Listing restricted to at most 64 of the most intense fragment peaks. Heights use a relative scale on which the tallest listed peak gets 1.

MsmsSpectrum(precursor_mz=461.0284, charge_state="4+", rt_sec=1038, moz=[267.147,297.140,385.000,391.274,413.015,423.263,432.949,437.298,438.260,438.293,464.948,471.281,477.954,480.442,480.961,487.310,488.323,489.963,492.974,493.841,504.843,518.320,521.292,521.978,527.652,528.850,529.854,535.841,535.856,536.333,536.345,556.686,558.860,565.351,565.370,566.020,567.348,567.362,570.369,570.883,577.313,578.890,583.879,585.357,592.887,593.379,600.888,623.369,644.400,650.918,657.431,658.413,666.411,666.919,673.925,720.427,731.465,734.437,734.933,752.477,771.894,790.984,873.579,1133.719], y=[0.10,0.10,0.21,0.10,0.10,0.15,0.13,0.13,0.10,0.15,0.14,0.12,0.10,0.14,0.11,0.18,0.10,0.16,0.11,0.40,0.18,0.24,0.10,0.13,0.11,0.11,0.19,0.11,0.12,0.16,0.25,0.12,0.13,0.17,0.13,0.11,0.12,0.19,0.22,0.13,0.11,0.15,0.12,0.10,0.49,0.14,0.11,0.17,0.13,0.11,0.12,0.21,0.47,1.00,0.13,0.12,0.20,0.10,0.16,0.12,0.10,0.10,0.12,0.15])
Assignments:
487.310	y(4)+
489.963	b(12)+++
527.652	b(13)+++
536.333	y(13)+++
565.351	b(14)+++
567.362	y(9)++
585.357	y(14)+++
666.411	y(11)++
734.437	b(12)++
734.933	b(12)++ 13C
752.477	y(6)+
790.984	b(13)++
1133.719	y(9)+
Putative IDs:
#1 SFFKPTPKRHKILLE, 99%
Modified residues: none; Chemical formula: C88H141N23O20; Calculated monoisotopic mass: 1840.0723 Da; Precursor error: +6.6 ppm; Matched intensity: 21%; Cleavages seen: 9 of 14; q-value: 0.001; Source protein: Kynureninase (Kynu, Q9CXF0); Position in protein: 147-161; Precursor neutral mass: 1840.084 Da

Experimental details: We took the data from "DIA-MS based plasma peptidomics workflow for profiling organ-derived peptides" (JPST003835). Organism(s): Mus musculus. Endogenous peptide extraction from mouse plasma (6 µL equivalent) and organs (400 µg equivalent); timsTOF HT LC-MS with DDA and DIA acquisition; some liver DDA runs compare precursor charge ranges 1-5 and 2-5. Sample details: material: liver; extract: endogenous peptide extract. Proteolytic digestion was not part of the sample preparation. Spectra from timsTOF HT.